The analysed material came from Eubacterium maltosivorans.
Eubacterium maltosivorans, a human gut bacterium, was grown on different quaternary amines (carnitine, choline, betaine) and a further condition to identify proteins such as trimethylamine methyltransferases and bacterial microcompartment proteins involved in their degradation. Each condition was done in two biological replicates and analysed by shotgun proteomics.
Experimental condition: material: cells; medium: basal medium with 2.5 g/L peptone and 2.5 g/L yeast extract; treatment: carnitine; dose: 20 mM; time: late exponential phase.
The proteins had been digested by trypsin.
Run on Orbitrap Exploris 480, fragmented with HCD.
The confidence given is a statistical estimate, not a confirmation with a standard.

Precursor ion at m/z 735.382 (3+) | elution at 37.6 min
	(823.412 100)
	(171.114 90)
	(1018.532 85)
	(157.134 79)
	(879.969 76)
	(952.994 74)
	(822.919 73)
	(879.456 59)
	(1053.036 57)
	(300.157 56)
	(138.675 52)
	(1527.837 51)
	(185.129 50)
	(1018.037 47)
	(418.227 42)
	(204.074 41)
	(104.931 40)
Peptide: VAEFINYTHDLEKELNIR (confidence 90%)
Formula: C99H154N26O31 | Calculated monoisotopic mass: 2203.1273 Da | Cleavages seen: 5 of 17 | Protein: FAD-binding oxidoreductase (CPZ25_002245, A0A4P9C684) | Organism: Eubacterium maltosivorans
Peak assignments: 171.114 = b2, 300.157 = b3, 822.919 = y13++, 879.456 = y14++, 952.994 = y15++, 1053.036 = y17++